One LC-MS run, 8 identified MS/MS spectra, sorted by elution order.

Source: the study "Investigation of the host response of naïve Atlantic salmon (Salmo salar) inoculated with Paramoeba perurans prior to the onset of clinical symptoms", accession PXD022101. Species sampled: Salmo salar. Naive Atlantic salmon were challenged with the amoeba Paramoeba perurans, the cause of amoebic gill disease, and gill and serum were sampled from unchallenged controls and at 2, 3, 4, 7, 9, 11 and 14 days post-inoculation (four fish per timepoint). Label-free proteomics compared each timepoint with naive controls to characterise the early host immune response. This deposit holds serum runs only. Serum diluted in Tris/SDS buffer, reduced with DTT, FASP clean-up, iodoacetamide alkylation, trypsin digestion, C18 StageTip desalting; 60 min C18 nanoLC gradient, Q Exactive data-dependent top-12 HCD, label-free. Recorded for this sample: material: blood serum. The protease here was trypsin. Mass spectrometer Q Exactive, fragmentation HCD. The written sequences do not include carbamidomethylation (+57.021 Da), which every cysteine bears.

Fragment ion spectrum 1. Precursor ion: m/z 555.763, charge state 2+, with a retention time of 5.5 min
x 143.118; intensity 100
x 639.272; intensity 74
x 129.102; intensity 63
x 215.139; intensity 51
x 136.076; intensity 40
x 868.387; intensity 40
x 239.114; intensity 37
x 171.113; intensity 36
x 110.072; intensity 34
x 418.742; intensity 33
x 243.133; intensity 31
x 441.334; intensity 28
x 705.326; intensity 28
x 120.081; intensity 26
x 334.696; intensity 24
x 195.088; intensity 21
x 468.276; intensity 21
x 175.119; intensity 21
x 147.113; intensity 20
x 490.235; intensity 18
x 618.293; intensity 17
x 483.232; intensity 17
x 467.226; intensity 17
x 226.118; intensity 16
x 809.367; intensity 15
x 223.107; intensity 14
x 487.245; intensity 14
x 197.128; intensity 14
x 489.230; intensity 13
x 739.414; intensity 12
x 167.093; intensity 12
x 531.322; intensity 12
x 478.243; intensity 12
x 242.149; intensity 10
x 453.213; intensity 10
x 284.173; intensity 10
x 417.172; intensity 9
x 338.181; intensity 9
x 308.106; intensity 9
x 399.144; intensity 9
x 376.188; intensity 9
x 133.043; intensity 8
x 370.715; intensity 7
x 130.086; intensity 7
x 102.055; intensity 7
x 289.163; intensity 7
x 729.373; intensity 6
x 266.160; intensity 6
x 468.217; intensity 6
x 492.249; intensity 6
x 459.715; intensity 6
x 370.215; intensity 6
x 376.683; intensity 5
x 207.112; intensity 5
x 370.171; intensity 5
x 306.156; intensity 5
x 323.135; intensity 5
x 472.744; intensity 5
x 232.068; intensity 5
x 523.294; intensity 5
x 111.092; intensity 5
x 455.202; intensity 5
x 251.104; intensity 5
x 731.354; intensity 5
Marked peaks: y1 +R = 175.12; y3 +GG = 289.16; y5 +NS = 490.24; y6 +Q = 618.29; y7 +S = 705.33; y8 +Y = 868.39; b2 +LE = 243.13; a2 = 215.14; int(SQNS) = 417.17; imm(E) = 102.06; imm(Y) = 136.08
Possible identities: {"LEYSQNSGGR": 0.99}
Molecular formula: C45H71N15O18
Calculated monoisotopic mass: 1109.5102 Da
Bond coverage: 6 of 9
Source protein: Nucleolin (ncl, A0A1S3MQ74)
Stretches of unproven order: L1-E2, N6-S7

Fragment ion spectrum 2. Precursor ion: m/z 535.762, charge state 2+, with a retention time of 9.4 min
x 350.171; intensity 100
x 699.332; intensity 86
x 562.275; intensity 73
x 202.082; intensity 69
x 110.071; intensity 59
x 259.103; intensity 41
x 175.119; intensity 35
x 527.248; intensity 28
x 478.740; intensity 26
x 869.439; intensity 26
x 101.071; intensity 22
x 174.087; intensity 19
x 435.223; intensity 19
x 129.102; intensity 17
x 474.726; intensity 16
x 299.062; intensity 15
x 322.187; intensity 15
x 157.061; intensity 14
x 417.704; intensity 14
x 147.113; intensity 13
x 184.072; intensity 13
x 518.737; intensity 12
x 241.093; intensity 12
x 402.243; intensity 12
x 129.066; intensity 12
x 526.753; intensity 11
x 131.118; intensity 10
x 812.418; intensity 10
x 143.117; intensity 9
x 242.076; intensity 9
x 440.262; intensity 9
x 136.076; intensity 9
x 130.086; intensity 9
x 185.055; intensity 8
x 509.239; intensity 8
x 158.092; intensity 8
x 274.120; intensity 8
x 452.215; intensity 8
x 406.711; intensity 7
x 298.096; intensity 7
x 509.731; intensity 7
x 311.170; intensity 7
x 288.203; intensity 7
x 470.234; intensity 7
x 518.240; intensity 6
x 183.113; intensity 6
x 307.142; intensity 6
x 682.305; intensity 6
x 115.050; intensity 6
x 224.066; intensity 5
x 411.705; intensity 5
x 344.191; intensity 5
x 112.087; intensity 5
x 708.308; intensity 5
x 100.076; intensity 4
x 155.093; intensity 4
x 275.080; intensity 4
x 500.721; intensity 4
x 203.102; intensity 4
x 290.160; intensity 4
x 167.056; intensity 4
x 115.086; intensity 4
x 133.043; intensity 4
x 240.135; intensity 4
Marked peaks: y1 +R = 175.12; y2 +L = 288.20; y3 +N = 402.24; y4 +C = 562.28; y5 +H = 699.33; y5 2+ = 350.17; y6 +I = 812.42; y6 2+ = 406.71; y7 +G = 869.44; y7 2+ = 435.22; y8 2+ +S = 478.74; b2 +NS = 202.08; b3 +G = 259.10; y1-NH3 = 158.09; y5-NH3 = 682.31; b2-H2O = 184.07; b2-NH3 = 185.06; b3-H2O = 241.09; b3-NH3 = 242.08; a2 = 174.09; precursor-H2O 2+ = 526.75; precursor-NH3 2+ = 527.25; int(CN) = 275.08; int(HC) = 298.10; imm(H) = 110.07; imm(R-NH3) = 112.09; imm(C(cam)) = 133.04
Possible identities: {"NSGIHCNLR": 0.99}
Molecular formula: C42H71N17O14S
Calculated monoisotopic mass: 1069.5087 Da
Bond coverage: 8 of 8
Stretches of unproven order: none

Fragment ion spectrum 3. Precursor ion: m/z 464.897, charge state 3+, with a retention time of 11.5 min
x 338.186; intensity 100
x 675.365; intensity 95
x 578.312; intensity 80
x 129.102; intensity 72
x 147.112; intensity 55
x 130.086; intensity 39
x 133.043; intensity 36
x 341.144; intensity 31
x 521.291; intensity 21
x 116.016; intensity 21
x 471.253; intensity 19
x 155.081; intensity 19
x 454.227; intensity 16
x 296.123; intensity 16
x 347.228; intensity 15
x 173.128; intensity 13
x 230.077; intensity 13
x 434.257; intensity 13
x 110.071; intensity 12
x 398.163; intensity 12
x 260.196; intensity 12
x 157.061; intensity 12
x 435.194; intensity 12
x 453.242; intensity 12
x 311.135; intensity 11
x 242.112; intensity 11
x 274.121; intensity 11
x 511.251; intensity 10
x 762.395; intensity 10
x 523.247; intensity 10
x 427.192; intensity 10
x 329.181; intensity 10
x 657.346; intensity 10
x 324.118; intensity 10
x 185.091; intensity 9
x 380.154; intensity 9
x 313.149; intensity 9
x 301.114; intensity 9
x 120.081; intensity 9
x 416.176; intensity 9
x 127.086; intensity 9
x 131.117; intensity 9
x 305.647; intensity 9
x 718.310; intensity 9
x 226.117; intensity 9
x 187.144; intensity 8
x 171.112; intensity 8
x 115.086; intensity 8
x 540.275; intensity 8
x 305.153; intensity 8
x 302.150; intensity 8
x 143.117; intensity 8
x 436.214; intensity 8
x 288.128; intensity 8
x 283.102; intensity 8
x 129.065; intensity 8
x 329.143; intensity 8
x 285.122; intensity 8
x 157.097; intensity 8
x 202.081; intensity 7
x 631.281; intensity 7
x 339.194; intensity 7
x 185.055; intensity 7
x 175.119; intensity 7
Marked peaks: y1 +K = 147.11; y2 +I = 260.20; y3 +S = 347.23; y4 +S = 434.26; y5 +S = 521.29; y6 +G = 578.31; y7 +P = 675.37; y7 2+ = 338.19; y8 +S = 762.40; b2 +ND = 230.08; b4 +KL = 471.25; b5 +C = 631.28; b6 +S = 718.31; y1-H2O = 129.10; y1-NH3 = 130.09; y7-H2O 2+ = 329.18; b3-NH3 = 341.14; b4-H2O = 453.24; b4-NH3 = 454.23; a2 = 202.08; int(PG-CO) = 127.09; int(PG) = 155.08; int(SP-CO) = 157.10; int(SP) = 185.09; int(SPG) = 242.11; int(LC) = 274.12; int(SPGS) = 329.14; int(PGSSS) = 416.18; imm(C(cam)) = 133.04
Possible identities: {"NDKLCSPGSSSIK": 0.99}
Molecular formula: C56H97N17O22S
Calculated monoisotopic mass: 1391.6715 Da
Bond coverage: 10 of 12
Source protein: Complement C4 (LOC106573398, A0ABM3EVL7)
Stretches of unproven order: N1-D2, K3-L4

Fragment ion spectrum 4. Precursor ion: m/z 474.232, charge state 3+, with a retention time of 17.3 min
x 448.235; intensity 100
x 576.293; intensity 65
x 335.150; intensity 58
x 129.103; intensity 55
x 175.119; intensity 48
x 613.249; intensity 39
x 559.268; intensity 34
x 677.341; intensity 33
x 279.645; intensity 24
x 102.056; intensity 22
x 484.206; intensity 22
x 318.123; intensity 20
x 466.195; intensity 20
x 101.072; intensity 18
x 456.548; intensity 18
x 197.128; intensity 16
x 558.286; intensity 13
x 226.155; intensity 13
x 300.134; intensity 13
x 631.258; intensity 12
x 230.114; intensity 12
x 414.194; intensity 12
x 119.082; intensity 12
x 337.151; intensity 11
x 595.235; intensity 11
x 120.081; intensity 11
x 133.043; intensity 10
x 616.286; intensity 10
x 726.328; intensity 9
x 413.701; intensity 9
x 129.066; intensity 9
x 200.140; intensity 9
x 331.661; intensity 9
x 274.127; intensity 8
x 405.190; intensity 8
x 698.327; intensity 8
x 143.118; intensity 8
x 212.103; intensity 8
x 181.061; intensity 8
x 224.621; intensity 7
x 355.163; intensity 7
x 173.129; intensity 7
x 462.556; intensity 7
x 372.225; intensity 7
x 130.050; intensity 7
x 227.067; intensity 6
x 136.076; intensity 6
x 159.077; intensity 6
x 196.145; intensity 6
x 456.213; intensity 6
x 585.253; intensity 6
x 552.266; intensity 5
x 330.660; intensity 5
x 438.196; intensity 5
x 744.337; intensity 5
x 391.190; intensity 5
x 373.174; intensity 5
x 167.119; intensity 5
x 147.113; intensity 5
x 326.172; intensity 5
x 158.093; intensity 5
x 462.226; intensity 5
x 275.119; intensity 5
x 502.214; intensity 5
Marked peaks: y1 +R = 175.12; y2 +C = 335.15; y3 +I = 448.24; y3 2+ = 224.62; y4 +Q = 576.29; y5 +T = 677.34; b3 +EDK = 373.17; b4 +E = 502.21; b5 +E = 631.26; b6 +L = 744.34; y1-NH3 = 158.09; y2-NH3 = 318.12; y4-H2O = 558.29; y4-NH3 = 559.27; y5-NH3 2+ = 330.66; b2-H2O = 227.07; b3-H2O = 355.16; b4-H2O = 484.21; b5-H2O = 613.25; b6-H2O = 726.33; b7-H2O 2+ = 414.19; a1 = 102.06; int(TQ-H2O) = 212.10; int(TQ) = 230.11; imm(Q) = 101.07; imm(C(cam)) = 133.04
Possible identities: {"EDKEELTQICR": 0.90}
Molecular formula: C57H97N17O23S
Calculated monoisotopic mass: 1419.6664 Da
Bond coverage: 8 of 10
Source protein: Venom factor isoform X1 (LOC106592053, A0ABM3DZ83)
Stretches of unproven order: E1-K3

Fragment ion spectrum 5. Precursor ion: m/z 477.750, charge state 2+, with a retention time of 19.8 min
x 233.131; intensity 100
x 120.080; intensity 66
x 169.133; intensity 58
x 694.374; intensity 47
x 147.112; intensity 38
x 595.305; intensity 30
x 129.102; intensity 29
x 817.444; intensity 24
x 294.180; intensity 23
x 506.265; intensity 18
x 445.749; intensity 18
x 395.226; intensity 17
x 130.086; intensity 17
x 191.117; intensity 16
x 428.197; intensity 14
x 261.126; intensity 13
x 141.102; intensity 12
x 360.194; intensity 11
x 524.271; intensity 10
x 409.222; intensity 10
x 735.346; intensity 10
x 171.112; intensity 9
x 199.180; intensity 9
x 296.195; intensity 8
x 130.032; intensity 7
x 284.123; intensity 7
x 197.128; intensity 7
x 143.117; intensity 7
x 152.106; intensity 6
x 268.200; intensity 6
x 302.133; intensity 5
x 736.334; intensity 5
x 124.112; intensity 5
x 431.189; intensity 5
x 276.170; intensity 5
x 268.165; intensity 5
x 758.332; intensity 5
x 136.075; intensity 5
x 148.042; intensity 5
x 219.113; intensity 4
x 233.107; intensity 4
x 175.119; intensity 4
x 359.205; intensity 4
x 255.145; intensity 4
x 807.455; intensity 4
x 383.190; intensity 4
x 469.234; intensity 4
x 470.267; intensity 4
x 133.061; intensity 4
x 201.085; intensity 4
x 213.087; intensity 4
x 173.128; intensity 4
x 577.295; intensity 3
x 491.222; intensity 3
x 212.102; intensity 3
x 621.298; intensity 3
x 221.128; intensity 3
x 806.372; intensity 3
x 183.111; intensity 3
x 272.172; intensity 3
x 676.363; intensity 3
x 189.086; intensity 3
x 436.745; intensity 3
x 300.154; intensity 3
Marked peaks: y1 +K = 147.11; y2 +F = 294.18; y3 +T = 395.23; y4 +E = 524.27; y5 +A = 595.31; y6 +V = 694.37; y7 +I = 807.46; b2 +M(+15.99)I = 261.13; b3 +V = 360.19; y1-H2O = 129.10; y1-NH3 = 130.09; y2-H2O = 276.17; y5-H2O = 577.30; y6-H2O = 676.36; b2-CH4SO = 197.13; b3-CH4SO = 296.20; a2 = 233.13; precursor-CH4SO 2+ = 445.75; precursor-NH3 2+ = 469.23; int(VA-CO) = 143.12; int(VA) = 171.11; int(AE) = 201.09; int(AET-H2O) = 284.12; int(VAE) = 300.15; int(AET) = 302.13; imm(F) = 120.08
Possible identities: {"M(+15.99)IVAETFK": 0.99}
Molecular formula: C43H71N9O13S
Calculated monoisotopic mass: 953.4892 Da
Bond coverage: 7 of 7
Stretches of unproven order: none

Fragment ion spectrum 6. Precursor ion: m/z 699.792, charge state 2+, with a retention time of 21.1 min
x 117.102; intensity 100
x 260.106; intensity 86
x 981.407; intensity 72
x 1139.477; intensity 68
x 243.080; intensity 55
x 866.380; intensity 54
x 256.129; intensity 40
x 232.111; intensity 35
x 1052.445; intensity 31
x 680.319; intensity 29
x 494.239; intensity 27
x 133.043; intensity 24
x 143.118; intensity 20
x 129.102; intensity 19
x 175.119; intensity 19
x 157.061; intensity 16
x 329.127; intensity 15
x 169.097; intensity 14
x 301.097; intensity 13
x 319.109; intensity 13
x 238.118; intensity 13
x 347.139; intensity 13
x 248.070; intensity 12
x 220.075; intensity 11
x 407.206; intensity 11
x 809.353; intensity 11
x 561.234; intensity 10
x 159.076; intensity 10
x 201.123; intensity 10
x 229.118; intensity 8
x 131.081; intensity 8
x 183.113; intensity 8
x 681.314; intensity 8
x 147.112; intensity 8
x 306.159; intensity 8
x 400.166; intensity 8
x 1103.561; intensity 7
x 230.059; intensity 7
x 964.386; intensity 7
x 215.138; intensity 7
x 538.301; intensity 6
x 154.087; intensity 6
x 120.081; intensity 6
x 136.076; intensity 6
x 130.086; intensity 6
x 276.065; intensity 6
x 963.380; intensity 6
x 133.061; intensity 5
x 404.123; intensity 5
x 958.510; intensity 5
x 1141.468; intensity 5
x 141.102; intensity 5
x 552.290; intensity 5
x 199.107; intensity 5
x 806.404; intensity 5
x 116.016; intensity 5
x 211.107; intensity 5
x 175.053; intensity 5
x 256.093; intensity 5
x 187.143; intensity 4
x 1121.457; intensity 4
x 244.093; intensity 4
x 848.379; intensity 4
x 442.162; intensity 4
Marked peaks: y1 +R = 175.12; y2 +M = 306.16; y3 +T = 407.21; y4 +S = 494.24; y5 +W = 680.32; y6 +E = 809.35; y7 +G = 866.38; y8 +D = 981.41; y9 +A = 1052.45; y10 +S = 1139.48; b2 +VC = 260.11; b3 +S = 347.14; y7-H2O = 848.38; y8-NH3 = 964.39; y10-H2O = 1121.46; y10-H2O 2+ = 561.23; b3-H2O = 329.13; b4-H2O = 400.17; a2 = 232.11; int(SA-CO) = 131.08; int(SA) = 159.08; int(CS-CO) = 220.08; int(CS-H2O) = 230.06; int(ADG) = 244.09; int(CS) = 248.07; int(CSA-H2O) = 301.10; int(CSA) = 319.11; imm(C(cam)) = 133.04
Possible identities: {"VCSADGEWSTMR": 0.99}
Molecular formula: C56H87N17O21S2
Calculated monoisotopic mass: 1397.5704 Da
Bond coverage: 10 of 11
Source protein: C3/C5 convertase (si:ch1073-280e3.1, A0A1S3NRD5)
Stretches of unproven order: V1-C2

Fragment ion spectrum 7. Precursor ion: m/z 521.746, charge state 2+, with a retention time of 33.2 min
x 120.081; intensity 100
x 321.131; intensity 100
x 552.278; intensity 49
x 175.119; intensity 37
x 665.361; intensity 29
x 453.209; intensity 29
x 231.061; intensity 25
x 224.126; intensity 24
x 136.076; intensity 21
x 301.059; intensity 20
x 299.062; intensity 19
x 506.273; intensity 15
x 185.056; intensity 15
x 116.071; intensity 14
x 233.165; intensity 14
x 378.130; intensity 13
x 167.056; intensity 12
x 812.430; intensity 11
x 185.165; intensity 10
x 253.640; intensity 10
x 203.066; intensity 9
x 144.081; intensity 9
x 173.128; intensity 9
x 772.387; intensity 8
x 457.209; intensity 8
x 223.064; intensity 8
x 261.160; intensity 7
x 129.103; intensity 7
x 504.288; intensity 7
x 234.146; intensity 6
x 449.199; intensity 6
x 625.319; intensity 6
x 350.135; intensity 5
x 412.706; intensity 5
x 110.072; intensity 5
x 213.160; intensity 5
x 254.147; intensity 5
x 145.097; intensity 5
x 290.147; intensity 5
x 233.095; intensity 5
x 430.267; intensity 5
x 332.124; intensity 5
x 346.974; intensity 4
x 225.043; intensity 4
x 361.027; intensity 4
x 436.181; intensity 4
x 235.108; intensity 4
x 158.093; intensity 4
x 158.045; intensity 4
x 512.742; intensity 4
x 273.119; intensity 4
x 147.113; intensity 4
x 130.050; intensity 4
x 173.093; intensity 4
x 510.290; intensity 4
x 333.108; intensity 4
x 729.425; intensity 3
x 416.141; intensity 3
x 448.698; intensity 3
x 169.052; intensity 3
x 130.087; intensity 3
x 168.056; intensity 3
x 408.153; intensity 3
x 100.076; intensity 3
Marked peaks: y1 +R = 175.12; y2 +D = 290.15; y3 +Y = 453.21; y4 +V = 552.28; y5 +L = 665.36; y6 +F = 812.43; b2 +DD = 231.06; b3 +F = 378.13; y1-NH3 = 158.09; y2-NH3 = 273.12; y3-NH3 = 436.18; a2 = 203.07; a3 = 350.14; precursor-H2O 2+ = 512.74; int(LV-CO) = 185.17; int(LV) = 213.16; int(FL-CO) = 233.17; int(FL) = 261.16; imm(F) = 120.08; imm(Y) = 136.08
Possible identities: {"DDFLVYDR": 0.99}
Molecular formula: C47H67N11O16
Calculated monoisotopic mass: 1041.4767 Da
Bond coverage: 6 of 7
Stretches of unproven order: none

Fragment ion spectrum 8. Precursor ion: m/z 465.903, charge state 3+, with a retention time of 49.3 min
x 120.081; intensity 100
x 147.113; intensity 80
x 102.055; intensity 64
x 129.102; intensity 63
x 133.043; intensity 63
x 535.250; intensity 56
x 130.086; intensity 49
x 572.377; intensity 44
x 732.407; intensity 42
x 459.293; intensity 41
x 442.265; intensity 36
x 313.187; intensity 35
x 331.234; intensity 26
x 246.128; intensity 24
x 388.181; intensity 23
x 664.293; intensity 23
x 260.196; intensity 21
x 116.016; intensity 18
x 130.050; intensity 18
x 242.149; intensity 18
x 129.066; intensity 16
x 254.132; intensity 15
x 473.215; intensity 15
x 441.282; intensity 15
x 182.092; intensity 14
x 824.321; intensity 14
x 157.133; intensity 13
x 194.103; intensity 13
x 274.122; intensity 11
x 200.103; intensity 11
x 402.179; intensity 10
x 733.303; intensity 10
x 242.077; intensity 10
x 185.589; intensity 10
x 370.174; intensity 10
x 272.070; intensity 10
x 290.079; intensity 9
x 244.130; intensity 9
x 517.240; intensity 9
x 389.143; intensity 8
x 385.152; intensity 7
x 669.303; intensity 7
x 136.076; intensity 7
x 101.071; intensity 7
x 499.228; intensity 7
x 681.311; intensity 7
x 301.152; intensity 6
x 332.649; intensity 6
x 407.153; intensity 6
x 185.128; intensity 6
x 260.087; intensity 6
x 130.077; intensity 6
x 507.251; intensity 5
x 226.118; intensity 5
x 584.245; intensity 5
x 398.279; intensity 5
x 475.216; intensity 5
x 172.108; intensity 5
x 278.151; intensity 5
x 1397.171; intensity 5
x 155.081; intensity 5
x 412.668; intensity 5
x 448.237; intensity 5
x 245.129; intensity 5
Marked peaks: y1 +K = 147.11; y2 +I = 260.20; y3 +A = 331.23; y4 +Q = 459.29; y5 +I = 572.38; y6 +C = 732.41; b2 +KD = 244.13; b3 +G = 301.15; b4 +S = 388.18; b5 +F = 535.25; b6 +E = 664.29; b6 2+ = 332.65; b7 +C = 824.32; b7 2+ = 412.67; y1-H2O = 129.10; y1-NH3 = 130.09; y4-H2O = 441.28; y4-NH3 = 442.27; b2-H2O = 226.12; b4-H2O = 370.17; b4-H2O 2+ = 185.59; b5-H2O = 517.24; int(AI-CO) = 157.13; int(QA-CO) = 172.11; int(AI) = 185.13; int(QA) = 200.10; int(DGS-H2O) = 242.08; int(IQ) = 242.15; int(CI-CO) = 246.13; int(DGS) = 260.09; int(EC-H2O) = 272.07; int(CI) = 274.12; int(EC) = 290.08; int(IQA) = 313.19; int(CIQ) = 402.18; int(DGSF) = 407.15; int(CIQA) = 473.22; imm(Q) = 101.07; imm(E) = 102.06; imm(F) = 120.08; imm(C(cam)) = 133.04
Possible identities: {"KDGSFECIQAIK": 0.99}
Molecular formula: C60H98N16O20S
Calculated monoisotopic mass: 1394.6864 Da
Bond coverage: 10 of 11
Stretches of unproven order: K1-D2